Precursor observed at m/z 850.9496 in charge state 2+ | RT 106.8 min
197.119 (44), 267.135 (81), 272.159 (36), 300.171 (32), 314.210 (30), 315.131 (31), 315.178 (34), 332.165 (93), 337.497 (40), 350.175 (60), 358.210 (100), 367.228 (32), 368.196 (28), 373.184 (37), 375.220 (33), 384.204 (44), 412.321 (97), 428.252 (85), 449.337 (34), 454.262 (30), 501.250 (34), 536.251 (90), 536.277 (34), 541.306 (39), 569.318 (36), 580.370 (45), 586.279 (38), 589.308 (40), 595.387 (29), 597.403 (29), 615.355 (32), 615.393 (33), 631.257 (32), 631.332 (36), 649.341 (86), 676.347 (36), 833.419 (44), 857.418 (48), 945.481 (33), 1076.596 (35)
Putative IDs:
#1 YSVWIGGSILASLSTF (0.90)
Monoisotopic mass: 1699.8821 Da
Error: +1.5 ppm
Cleavages seen: 5 of 15
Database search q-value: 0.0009
Neutral mass: 1699.885 Da
Residues whose order the peaks leave open: Y1-V3, G6-L10, A11-S14, T15-F16
Labelled peaks:
y2	267.135
internal SIL	314.210
b3-H2O	332.165
b3	350.175
b4	536.251
y5-H2O	536.277
b5-H2O	631.332
b5	649.341
b9-H2O	945.481
b10	1076.596

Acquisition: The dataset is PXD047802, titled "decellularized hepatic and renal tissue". Organism(s): Mus musculus. Proteolytic enzyme: trypsin. Run on impact II.